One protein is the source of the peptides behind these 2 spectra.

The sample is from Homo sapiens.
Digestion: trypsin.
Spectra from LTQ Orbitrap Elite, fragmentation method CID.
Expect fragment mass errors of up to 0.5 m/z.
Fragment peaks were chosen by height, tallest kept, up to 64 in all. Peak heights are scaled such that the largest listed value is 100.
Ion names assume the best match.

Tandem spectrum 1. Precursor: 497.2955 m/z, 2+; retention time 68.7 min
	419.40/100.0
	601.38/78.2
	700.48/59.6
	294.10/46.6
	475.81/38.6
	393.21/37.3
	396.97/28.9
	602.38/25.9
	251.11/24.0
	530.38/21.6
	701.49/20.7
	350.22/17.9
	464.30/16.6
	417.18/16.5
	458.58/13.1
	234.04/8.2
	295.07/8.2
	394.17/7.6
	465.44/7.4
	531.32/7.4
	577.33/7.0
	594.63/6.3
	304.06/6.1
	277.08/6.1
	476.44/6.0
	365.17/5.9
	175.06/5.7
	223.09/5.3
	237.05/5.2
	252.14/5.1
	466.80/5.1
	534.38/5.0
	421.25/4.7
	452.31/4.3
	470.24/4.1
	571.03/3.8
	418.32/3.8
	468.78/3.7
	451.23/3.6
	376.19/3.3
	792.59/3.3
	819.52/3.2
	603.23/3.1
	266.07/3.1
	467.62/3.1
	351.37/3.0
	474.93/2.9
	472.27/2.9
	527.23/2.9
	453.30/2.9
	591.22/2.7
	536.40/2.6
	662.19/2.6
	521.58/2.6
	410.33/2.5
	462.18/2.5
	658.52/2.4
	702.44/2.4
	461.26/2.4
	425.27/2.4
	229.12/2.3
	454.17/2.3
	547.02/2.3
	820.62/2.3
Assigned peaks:
175.06: y1+
294.10: b2+
304.06: y2+
365.17: a3+
393.21: b3+
394.17: b3+ 13C
417.18: y3+
418.32: y3+ 13C
419.40: y7++
464.30: b4+
530.38: y4+
531.32: y4+ 13C
577.33: b5+
601.38: y5+
602.38: y5+ 13C
700.48: y6+
701.49: y6+ 13C
Top hit: (carb)-LHVAILER
Match confidence: probable

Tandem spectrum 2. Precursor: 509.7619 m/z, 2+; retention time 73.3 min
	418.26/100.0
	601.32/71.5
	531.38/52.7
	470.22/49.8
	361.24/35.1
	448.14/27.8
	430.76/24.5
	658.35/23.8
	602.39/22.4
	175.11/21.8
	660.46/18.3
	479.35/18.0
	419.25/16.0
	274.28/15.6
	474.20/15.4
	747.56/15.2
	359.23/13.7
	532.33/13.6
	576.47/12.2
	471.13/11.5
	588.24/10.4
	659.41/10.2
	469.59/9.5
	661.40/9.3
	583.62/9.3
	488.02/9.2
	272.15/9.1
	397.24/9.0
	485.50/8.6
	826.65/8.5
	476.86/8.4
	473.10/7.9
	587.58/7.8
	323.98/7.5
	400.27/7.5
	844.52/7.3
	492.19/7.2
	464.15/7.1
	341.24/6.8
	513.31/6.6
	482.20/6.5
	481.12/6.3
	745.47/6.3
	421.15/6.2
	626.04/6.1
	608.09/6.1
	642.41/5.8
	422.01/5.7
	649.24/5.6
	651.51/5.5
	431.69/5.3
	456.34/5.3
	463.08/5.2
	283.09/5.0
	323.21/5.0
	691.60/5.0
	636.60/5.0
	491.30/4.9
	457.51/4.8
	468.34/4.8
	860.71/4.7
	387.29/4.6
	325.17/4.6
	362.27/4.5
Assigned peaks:
175.11: y1+
272.15: b2+
274.28: y2+
341.24: b3-H2O+
359.23: b3+
361.24: y3+
362.27: y3+ 13C
400.27: y4-H2O+
418.26: y4+
419.25: y4+ 13C
430.76: y8++
470.22: b4-H2O+
471.13: b4-H2O+ 13C
513.31: y5-H2O+
531.38: y5+
532.33: y5+ 13C
601.32: b5+
602.39: b5+ 13C
642.41: y6-H2O+
658.35: b6+
659.41: b6+ 13C
660.46: y6+
661.40: y6+ 13C
745.47: b7+
747.56: y7+
844.52: b8+
Top hit: (carb)-DLSELGSVR
Match confidence: probable

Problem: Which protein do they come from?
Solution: Plectin (PLEC, Q15149).